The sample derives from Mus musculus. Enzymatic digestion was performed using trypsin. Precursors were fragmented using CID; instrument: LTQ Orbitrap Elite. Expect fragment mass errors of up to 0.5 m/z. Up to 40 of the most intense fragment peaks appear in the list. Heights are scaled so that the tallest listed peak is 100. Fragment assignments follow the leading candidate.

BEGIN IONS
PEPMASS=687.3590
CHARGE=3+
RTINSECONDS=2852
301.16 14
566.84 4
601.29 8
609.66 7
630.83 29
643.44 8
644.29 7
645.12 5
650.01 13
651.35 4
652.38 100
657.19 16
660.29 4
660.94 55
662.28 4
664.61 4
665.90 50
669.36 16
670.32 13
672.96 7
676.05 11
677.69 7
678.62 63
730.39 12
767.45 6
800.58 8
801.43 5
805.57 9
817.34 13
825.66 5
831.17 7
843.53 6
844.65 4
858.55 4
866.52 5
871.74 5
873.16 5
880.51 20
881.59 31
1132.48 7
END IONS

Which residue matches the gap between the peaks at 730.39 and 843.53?
Spacing 113.14 -> leucine or isoleucine (L/I), residue mass 113.08.

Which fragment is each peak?
301.16 y3, 643.44 y6, 730.39 y7, 843.53 y8, 1132.48 y10, 566.84 y10^2, 767.45 y13^2, 817.34 y14^2, 881.59 y15^2, 650.01 y17^3, 800.58 b7, 609.66 b10^2, 665.90 b11^2, 831.17 b14^2, 880.51 b15^2, 678.62 y12-H2O^2, 669.36 b6-H2O, 630.83 y11^2 or y16^3, 801.43 b7 isotope

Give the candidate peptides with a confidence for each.
LGKEVC[+57.0215]LKC[+57.0215]EISENVPGK
Confidence: secure

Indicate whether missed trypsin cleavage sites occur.
Yes: after K3 and K8 (2 in all).